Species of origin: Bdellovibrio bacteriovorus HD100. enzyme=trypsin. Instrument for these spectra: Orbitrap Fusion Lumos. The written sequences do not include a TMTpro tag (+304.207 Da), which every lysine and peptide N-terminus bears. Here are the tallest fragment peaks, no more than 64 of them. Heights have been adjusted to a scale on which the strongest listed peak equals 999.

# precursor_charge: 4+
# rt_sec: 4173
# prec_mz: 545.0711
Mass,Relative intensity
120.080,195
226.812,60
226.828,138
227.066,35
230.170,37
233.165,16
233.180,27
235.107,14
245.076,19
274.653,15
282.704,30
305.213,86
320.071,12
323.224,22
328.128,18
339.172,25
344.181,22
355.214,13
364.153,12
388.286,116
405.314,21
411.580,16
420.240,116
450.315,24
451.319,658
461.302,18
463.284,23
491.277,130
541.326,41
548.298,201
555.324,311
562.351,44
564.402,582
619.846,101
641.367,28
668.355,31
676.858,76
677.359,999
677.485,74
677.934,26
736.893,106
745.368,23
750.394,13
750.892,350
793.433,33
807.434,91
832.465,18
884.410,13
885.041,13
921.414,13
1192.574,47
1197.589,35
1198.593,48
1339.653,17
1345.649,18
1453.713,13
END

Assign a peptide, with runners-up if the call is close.
DAGEKEDFLLK
Match probability: 0.99

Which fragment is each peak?
120.080 → immonium F
227.066 → internal ED-18
245.076 → internal ED
282.704 → y2(2+)
305.213 → cleaved tag
420.240 → b1
451.319 → y1
463.284 → a2
491.277 → b2
548.298 → b3
555.324 → b5(2+)
562.351 → internal EK
564.402 → y2
619.846 → b6(2+)
668.355 → b7-18(2+)
677.359 → b7(2+)
677.485 → y3
750.892 → b8(2+)
807.434 → b9(2+)